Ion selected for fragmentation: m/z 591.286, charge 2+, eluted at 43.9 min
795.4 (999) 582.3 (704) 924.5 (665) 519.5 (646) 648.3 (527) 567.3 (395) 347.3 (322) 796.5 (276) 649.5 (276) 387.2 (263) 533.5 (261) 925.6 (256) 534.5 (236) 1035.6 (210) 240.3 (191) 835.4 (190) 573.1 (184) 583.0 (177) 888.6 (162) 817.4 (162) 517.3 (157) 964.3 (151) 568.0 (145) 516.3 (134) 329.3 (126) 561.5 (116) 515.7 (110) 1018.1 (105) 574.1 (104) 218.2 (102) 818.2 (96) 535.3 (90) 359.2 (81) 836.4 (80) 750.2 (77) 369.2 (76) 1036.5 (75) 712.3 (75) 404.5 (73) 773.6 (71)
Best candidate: GSIEFDSVEAK (prob. 99%)
PTMs: none
Chemical formula: C51H80N12O20
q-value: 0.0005
From protein: Ribonuclease R (rnr, A0A1M5QF92)
Protein positions: 425-435
Protein's organism: Butyrivibrio fibrisolvens
Identified fragments:
218.2: y2
347.3: y3
533.5: y5
648.3: y6
795.4: y7
924.5: y8
519.5: y9²⁺
387.2: b4
835.4: b8
1035.6: b10
329.3: y3-H2O
240.3: b3-H2O
369.2: b4-H2O
817.4: b8-H2O
359.2: a4
516.3: b5-H2O or y5-NH3
582.3: prec-H2O²⁺
649.5: y6+i
796.5: y7+i
818.2: b8-H2O+i
836.4: b8+i
925.6: y8+i
1036.5: b10+i

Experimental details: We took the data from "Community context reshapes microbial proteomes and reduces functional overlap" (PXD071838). Protein cleavage by trypsin. The fragments were produced by CID. Fragment masses are of low resolution, good to about 0.5 m/z.